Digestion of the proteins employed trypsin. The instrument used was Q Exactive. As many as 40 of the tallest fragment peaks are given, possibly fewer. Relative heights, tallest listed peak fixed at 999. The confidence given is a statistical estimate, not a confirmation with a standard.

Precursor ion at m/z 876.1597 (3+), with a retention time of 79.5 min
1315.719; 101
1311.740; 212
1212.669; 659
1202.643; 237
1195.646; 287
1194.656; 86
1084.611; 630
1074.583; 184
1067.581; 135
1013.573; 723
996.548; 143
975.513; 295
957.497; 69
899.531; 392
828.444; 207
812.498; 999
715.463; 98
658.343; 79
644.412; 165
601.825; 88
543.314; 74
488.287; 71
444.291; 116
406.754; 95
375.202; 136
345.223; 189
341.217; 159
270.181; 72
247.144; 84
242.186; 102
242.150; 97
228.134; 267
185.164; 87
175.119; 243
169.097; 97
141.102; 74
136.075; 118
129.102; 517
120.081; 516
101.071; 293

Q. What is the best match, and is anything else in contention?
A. LKSVDN(deam)GIFVQLVQANSPASLVGLR - 98%

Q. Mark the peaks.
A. y1 at 175.12; y3 at 345.22; y4 at 444.29; y6 at 644.41; y8 at 812.50; y8(2+) at 406.75; y9 at 899.53; y10 at 1013.57; y11 at 1084.61; y12 at 1212.67; y13 at 1311.74; b2 at 242.19; b5 at 543.31; b6 at 658.34; b8 at 828.44; b9 at 975.51; b10 at 1074.58; b11 at 1202.64; b11(2+) at 601.83; b12 at 1315.72; y10-NH3 at 996.55; y11-NH3 at 1067.58; y12-H2O at 1194.66; y12-NH3 at 1195.65; b9-H2O at 957.50; int. PA-CO at 141.10; int. PA at 169.10; int. VQ at 228.13; int. QL at 242.15; int. FV at 247.14; int. LVG at 270.18; int. VQL at 341.22; int. FVQ at 375.20; int. IFVQ at 488.29; Q immonium at 101.07; F immonium at 120.08

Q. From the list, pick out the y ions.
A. y1, y3, y4, y6, y8, y9, y10, y11, y12 and y13.

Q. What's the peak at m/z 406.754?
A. m/z 406.754, ion y8(2+), the last 8 residues (PASLVGLR), charge 2+.

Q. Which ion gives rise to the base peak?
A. m/z 812.498, ion y8, the last 8 residues (PASLVGLR), charge 1+.

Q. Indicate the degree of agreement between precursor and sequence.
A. By calculation the m/z is 876.1569, which means an error of +3.1 ppm.